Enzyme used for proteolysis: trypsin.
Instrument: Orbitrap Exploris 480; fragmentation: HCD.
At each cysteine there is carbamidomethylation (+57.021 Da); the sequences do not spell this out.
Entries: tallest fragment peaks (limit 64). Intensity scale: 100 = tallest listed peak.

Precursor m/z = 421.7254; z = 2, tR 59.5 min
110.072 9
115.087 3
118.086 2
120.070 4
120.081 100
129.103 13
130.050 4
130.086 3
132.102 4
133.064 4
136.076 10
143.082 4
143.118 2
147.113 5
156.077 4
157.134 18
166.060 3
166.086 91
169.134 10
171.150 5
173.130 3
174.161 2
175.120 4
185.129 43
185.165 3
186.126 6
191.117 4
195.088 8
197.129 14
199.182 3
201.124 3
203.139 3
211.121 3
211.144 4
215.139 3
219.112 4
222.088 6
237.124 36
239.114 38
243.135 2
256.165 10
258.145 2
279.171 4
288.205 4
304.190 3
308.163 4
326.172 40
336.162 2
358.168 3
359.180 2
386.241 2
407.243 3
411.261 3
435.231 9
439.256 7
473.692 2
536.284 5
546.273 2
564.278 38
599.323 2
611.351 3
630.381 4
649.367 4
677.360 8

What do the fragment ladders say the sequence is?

The precursor m/z of 421.7254 at charge 2+ translates to a neutral mass of 841.436 Da.

The b ladder begins at 1.007 (a proton) and is read from the N-terminus:
b2 239.114: +238.107 = possibly H + T
b3 336.162: +97.048 = P
b4 435.231: +99.069 = V
b5 564.278: +129.047 = E
b6 677.360: +113.082 = L/I
Subtract the last b ion from the whole peptide (MH+, less water): 147.07 = F

Result: {238.107}PVELF, incomplete where a mass is shown. I and L are not distinguished.

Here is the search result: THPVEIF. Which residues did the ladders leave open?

238.107 Da is TH, whose residues add up to 238.107.
The peptide's calculated mass is 841.433 Da.

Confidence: 0.90
Explained peaks: 110.07 imm H | 120.08 imm F | 166.09 y(1) | 169.13 internal-PV-CO | 197.13 internal-PV | 211.12 a(2) | 215.14 internal-EI-CO | 239.11 b(2) | 243.14 internal-EI | 279.17 y(2) | 308.16 internal-PVE-H2O | 326.17 internal-PVE | 336.16 b(3) | 407.24 a(4) | 435.23 b(4) | 439.26 internal-PVEI | 536.28 a(5) | 546.27 b(5)-H2O | 564.28 b(5) | 649.37 a(6) | 677.36 b(6)